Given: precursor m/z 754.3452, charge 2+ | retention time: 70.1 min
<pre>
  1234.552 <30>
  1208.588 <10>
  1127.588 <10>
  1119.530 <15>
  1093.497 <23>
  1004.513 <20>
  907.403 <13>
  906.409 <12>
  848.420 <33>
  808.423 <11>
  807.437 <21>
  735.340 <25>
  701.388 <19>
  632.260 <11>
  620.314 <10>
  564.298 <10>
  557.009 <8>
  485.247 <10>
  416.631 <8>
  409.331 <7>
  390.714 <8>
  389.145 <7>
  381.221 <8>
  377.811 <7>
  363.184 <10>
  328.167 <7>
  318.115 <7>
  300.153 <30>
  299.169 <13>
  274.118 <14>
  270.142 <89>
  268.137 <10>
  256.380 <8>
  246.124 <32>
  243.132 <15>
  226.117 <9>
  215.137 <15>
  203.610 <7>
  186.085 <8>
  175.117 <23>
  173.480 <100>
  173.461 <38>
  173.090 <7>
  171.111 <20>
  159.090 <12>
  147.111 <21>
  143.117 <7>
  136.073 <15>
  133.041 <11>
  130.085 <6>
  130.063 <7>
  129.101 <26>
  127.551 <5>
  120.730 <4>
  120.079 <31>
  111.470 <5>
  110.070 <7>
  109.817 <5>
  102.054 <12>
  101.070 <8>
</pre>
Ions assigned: y1 +R 175.12, y5 620.31, y6 +D 735.34, y7 +L 848.42, y9 +GV 1004.51, y10 +D 1119.53, y11 +D 1234.55, b2 +C[Carbamidomethyl]L 274.12, b3 +D 389.15, y2-NH3 318.12, a1 133.04, a2 246.12
Top hit: C[Carbamidomethyl]LDDGVLDVSVC[Carbamidomethyl]R - confident, 99%
Modifications: carbamidomethylation on C1 and carbamidomethylation on C12
Theoretical neutral mass: 1506.6807 Da
Precursor mass error: -3.2 ppm
Matched intensity: 23%

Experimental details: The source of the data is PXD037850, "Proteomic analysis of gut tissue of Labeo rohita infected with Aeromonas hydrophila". organism=Labeo rohita. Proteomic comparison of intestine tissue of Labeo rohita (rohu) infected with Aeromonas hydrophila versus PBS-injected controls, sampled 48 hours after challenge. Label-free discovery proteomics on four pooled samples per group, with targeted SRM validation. The sample: material: intestine tissue; treatment: vehicle (PBS injection); time: 48 hours post infection. The proteins underwent trypsin digestion. Recorded with HCD fragmentation (instrument: Orbitrap Fusion).